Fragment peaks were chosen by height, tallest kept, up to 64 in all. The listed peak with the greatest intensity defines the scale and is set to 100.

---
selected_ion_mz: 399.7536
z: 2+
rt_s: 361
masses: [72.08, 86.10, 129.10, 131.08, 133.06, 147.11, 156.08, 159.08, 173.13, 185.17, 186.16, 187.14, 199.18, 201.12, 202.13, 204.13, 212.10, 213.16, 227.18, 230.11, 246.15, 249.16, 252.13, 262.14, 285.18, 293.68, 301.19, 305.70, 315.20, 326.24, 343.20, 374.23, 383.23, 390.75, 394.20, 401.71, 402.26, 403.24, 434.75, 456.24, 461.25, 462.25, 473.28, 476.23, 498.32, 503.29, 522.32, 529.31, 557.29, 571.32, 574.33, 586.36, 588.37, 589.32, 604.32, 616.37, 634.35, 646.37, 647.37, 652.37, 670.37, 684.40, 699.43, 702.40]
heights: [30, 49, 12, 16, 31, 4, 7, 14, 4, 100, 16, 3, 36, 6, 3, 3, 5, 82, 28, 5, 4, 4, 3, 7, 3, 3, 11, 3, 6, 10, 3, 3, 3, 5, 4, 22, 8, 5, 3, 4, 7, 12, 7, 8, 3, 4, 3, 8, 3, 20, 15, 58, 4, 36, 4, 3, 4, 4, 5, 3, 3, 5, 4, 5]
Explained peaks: 72.08 (immonium V); 86.10 (immonium L/I); 129.10 (y1-H2O); 147.11 (y1); 185.17 (a2); 199.18 (IL-CO internal); 204.13 (y2); 213.16 (b2); 227.18 (IL internal); 293.68 (y6++); 301.19 (y3); 326.24 (b3); 383.23 (LTAP internal); 390.75 (precursor-H2O++); 456.24 (y5-NH3); 473.28 (y5); 498.32 (b5); 586.36 (y6); 699.43 (y7)
What it could be:
* VILTAPGK: confident, 98%
Mods: none | Formula: C37H67N9O10 | Calculated monoisotopic mass: 797.5011 Da | Cleavages seen: 6 of 7 | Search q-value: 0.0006 | Protein: Glyceraldehyde-3-phosphate dehydrogenase (gapB, Q88KZ0) | Position in protein: 264-271 | Organism: Pseudomonas putida | Neutral mass: 797.493 Da

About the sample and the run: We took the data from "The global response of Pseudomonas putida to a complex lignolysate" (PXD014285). Source organism: Pseudomonas putida KT2440. Recorded for this sample: strain: KT2440; material: cell pellet; time: 10 hours. Digestion was done with trypsin. The instrument used was 6550 iFunnel Q-TOF LC/MS.